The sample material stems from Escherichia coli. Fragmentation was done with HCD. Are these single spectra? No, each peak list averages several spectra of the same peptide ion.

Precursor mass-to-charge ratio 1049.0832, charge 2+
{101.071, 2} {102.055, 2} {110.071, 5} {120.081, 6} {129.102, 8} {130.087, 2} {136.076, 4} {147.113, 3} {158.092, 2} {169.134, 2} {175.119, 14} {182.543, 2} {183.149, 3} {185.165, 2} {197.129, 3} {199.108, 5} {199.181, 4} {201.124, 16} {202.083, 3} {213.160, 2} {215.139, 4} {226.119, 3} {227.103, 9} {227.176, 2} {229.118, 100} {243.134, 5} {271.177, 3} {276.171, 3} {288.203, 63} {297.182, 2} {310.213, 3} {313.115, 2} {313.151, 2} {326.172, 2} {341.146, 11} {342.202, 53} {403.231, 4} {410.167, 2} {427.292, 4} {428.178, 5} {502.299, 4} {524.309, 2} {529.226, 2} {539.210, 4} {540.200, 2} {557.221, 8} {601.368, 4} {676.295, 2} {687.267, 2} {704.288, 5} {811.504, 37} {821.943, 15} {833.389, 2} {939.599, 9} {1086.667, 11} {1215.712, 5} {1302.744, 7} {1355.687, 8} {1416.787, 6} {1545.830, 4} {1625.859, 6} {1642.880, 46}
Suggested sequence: VELLPENSEFKPIVVDLR
ID confidence: 0.99
Close rivals: nothing close
Mods: none; Bonds covered: 15 of 17; Protein: LexA repressor (lexA, P0A7C2); Taxon: Escherichia coli
Annotation: [(102.055, "E immonium"), (120.081, "F immonium"), (158.092, "y1-NH3"), (175.119, "y1"), (185.165, "internal IV-CO"), (199.108, "internal PE-CO"), (199.181, "internal LL-CO"), (201.124, "a2"), (202.083, "internal NS"), (213.160, "internal IV"), (215.139, "internal EL-CO"), (227.103, "internal PE"), (227.176, "internal LL"), (229.118, "b2"), (243.134, "internal EL"), (271.177, "y2-NH3"), (276.171, "internal FK"), (288.203, "y2"), (310.213, "internal PIV"), (341.146, "internal PEN"), (342.202, "b3"), (403.231, "y3"), (428.178, "internal PENS"), (502.299, "y4"), (524.309, "internal PIVVD"), (557.221, "internal PENSE"), (601.368, "y5"), (704.288, "internal PENSEF"), (811.504, "y7"), (821.943, "y14++"), (939.599, "y8"), (1086.667, "y9"), (1215.712, "y10"), (1302.744, "y11"), (1416.787, "y12"), (1545.830, "y13"), (1625.859, "y14-NH3"), (1642.880, "y14")]